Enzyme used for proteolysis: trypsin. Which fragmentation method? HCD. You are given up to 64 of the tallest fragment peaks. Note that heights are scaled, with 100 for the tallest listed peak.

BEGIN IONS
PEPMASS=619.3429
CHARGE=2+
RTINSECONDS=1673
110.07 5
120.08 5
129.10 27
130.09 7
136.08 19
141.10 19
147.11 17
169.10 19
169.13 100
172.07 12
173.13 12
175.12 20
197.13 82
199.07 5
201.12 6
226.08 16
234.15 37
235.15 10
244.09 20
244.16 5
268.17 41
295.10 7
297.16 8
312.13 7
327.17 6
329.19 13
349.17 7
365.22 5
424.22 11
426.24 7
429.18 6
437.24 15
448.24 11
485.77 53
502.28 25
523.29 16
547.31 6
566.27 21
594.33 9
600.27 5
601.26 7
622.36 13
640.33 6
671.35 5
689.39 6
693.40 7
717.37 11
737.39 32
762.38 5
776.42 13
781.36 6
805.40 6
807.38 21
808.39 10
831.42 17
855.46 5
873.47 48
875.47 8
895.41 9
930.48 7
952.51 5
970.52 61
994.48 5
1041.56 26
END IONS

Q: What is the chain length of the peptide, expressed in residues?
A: 13 residues.

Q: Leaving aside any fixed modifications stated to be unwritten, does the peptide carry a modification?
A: Negative.

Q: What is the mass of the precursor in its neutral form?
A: 1236.671 Da, the result of (m/z minus 1.00728) times 2.

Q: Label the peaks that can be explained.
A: 147.11 (y1), 234.15 (y2), 349.17 (y3), 448.24 (y4), 547.31 (y5), 776.42 (y8), 873.47 (y9), 437.24 (y9 2+), 970.52 (y10), 485.77 (y10 2+), 1041.56 (y11), 197.13 (b2), 268.17 (b3), 365.22 (b4), 129.10 (y1-H2O), 130.09 (y1-NH3), 855.46 (y9-H2O), 952.51 (y10-H2O), 169.13 (a2), 141.10 (internal-AP-CO), 169.10 (internal-AP), 327.17 (internal-PSAA), 424.22 (internal-PPSAA), 426.24 (internal-PSAAV), 523.29 (internal-PPSAAV)

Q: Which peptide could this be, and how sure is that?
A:
1) PVAPPSAAVVDSK	near certain

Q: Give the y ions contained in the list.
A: y1, y2, y3, y4, y5, y8, y9, y10 and y11.

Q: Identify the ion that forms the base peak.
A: The peak at m/z 169.13 comes from a2, that is, the first 2 residues (PV), charge 1+, minus CO.

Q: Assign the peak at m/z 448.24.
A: That peak, m/z 448.24, is y4: the last 4 residues (VDSK), charge 1+.

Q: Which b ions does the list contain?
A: b2, b3 and b4.